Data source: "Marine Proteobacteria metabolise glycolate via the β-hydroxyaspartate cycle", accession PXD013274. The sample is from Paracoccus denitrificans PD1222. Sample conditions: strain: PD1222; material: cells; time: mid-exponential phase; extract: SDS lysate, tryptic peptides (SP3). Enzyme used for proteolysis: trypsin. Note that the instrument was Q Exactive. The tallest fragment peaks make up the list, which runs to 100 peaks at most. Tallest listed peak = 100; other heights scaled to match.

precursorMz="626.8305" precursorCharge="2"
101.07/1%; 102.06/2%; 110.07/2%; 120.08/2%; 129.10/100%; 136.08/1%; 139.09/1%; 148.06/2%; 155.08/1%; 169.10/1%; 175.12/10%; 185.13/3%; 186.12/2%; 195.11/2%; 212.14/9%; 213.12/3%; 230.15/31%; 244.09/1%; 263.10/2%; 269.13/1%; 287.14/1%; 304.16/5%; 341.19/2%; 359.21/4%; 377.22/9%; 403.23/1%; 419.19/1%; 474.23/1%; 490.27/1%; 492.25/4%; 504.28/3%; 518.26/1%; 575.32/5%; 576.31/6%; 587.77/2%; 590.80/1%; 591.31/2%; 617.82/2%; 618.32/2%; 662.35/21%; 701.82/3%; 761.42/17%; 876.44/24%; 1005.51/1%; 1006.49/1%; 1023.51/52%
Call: TKFDVSATVER
Chance of being right: 0.99
Next best: none close
Calculated monoisotopic mass: 1251.6459 Da
Bond coverage: 10 of 10
From protein: Large ribosomal subunit protein uL2 (rplB, A1B030)
Location: 70-80
Protein's organism: Paracoccus denitrificans
Observed mass: 1251.646 Da
Fragment assignments: 102.06 immonium E; 120.08 immonium F; 175.12 y1; 212.14 b2-H2O; 213.12 b2-NH3; 230.15 b2; 263.10 FD internal; 287.14 y2-NH3; 304.16 y2; 359.21 b3-H2O; 377.22 b3; 403.23 y3; 474.23 b4-H2O; 490.27 KFDV internal; 492.25 b4; 504.28 y4; 575.32 y5; 576.31 y10 2+; 591.31 b5; 617.82 prec-H2O 2+; 618.32 prec-H2O 2+ M+1; 662.35 y6; 761.42 y7; 876.44 y8; 1005.51 y9-H2O; 1006.49 y9-NH3; 1023.51 y9